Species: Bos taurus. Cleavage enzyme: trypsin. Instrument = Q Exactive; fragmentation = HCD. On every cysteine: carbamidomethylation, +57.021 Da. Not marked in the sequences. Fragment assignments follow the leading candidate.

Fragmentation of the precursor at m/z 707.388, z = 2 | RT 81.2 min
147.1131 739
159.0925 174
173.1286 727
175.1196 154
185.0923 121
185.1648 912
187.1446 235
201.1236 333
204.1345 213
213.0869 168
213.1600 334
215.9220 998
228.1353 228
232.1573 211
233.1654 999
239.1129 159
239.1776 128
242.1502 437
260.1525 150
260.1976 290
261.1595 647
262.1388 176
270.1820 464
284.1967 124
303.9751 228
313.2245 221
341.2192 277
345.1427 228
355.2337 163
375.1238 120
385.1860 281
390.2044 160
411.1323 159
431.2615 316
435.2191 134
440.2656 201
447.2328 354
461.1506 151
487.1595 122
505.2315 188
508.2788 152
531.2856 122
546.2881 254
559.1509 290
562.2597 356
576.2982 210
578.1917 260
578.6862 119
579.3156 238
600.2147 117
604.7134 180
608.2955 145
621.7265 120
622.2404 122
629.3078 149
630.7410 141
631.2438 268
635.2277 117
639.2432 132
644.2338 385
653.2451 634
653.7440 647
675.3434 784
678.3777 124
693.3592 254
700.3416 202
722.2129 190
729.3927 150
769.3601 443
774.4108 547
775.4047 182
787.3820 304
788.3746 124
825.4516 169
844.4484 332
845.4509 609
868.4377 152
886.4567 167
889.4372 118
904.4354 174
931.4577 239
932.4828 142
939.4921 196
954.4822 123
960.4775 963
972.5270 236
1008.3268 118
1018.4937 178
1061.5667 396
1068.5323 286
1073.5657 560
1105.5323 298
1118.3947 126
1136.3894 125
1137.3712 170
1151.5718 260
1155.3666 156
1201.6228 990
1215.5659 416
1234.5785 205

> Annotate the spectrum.
y1 (175.1196) | y4 (447.2328) | y5 (562.2597) | y6 (675.3434) | y7 (774.4108) | y8 (845.4509) | y9 (960.4775) | y10 (1073.5657) | y12 (1201.6228) | b2 (213.1600) | b3 (270.1820) | b4 (341.2192) | a2 (185.1648) | a4 (313.2245) | int VGA (228.1353) | int GAL (242.1502) | int AVL (284.1967)

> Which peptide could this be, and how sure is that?
LVGALDAVLDSNAR
Match probability: 0.99
Looks chimeric with: HTFSGVASVESSSGEAFHVGK/3 at m/z 707.34, with y1 (147.1131) | y2 (204.1345) | b2 (239.1129) | y4 (440.2656) | b6 (629.3078) | b7 (700.3416) | y10 (1018.4937) | y11 (1105.5323) | y12 (1234.5785)